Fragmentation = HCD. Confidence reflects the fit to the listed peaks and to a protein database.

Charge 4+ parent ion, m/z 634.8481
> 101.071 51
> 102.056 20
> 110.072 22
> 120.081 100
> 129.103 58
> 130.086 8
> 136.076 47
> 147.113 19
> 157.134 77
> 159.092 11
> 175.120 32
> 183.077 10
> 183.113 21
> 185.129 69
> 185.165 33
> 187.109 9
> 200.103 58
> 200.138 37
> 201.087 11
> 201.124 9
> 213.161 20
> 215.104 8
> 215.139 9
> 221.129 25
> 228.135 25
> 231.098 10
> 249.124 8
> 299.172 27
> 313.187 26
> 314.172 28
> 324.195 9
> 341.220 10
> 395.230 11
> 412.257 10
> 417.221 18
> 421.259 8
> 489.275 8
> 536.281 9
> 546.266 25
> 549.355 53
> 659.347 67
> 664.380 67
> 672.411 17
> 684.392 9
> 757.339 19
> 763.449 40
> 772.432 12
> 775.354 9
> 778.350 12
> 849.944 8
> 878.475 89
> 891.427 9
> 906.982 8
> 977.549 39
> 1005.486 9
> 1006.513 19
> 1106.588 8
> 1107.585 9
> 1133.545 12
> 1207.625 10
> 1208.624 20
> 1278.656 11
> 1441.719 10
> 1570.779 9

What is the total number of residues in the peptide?
Residues: 22.

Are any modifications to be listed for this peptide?
Nope.

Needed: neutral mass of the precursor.
It is 2535.363 Da, since (m/z − 1.00728) × 4 gives that value.

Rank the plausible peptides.
IAQVLAELKEYATEVDVDFVRK
Assignment confidence: very strong
Alternatives: none in contention

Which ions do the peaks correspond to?
imm Q	101.071
imm E	102.056
imm F	120.081
y1-H2O	129.103
y1-NH3	130.086
imm Y	136.076
y1	147.113
a2	157.134
int. AE-H2O	183.077
b2	185.129
int. VL-CO	185.165
int. VD-CO	187.109
int. AQ	200.103
int. QV-CO	200.138
int. AE	201.087
int. VL	213.161
int. VD	215.104
int. QV	228.135
int. TE	231.098
int. AQV	299.172
b3	313.187
int. LAE	314.172
int. QVL	341.220
b4-NH3	395.230
b4	412.257
y8 2+	489.275
y4	549.355
y5	664.380
y6	763.449
y14 2+	849.944
y7	878.475
y8	977.549
y17 2+	1006.513
y9	1106.588
y9 isotope	1107.585
y10	1207.625
y11	1278.656
y12	1441.719
y13	1570.779

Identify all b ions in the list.
b2, b3 and b4.

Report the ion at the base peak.
Peak at m/z 120.081, assigned imm F: the immonium ion of phenylalanine.

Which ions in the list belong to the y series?
y1, y4, y5, y6, y7, y8, y9, y10, y11, y12, y13, y14 and y17.